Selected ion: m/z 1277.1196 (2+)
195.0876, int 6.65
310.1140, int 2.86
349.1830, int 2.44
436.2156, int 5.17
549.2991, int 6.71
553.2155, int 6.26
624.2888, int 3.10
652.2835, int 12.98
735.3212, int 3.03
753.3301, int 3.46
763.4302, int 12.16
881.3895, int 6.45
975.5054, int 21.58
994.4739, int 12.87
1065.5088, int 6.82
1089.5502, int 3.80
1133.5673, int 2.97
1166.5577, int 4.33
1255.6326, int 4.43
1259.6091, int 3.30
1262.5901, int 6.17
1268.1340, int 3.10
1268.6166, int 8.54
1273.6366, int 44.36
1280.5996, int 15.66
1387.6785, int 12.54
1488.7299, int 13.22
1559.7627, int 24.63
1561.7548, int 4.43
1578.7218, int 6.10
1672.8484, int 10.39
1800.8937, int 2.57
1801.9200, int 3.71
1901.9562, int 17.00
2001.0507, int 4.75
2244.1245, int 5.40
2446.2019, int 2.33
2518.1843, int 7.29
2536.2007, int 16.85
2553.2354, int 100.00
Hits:
1) GHN[Deamidated]GWVTQIATNPSNPDTILSSSR (prob. 0.99)
Precursor error: -0.4 ppm; Share of listed intensity explained: 89%; Protein: Small ribosomal subunit protein RACK1 (NEMVEDRAFT_v1g167953, A7S9A5)
Fragment annotation: 195.09 -> b2, 310.11 -> b3, 349.18 -> y3, 436.22 -> y4, 549.30 -> y5, 553.22 -> b5, 624.29 -> a6, 652.28 -> b6, 735.32 -> b7-H2O, 753.33 -> b7, 763.43 -> y7, 881.39 -> b8, 975.51 -> y9, 994.47 -> b9, 1065.51 -> b10, 1089.55 -> y10, 1166.56 -> b11, 1255.63 -> y12-H2O, 1262.59 -> b12-H2O, 1268.62 -> parent-NH3++, 1273.64 -> y12, 1280.60 -> b12, 1387.68 -> y13, 1488.73 -> y14, 1559.76 -> y15, 1578.72 -> b15, 1672.85 -> y16, 1800.89 -> y17, 1901.96 -> y18, 2244.12 -> y21, 2553.24 -> parent

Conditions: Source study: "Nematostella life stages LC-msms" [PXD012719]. Sample source (organism): Nematostella vectensis. Proteolysis: trypsin. Mass spectrometer used: Q Exactive. Processing: isotope clusters collapsed and converted to charge 1; other peaks left as measured.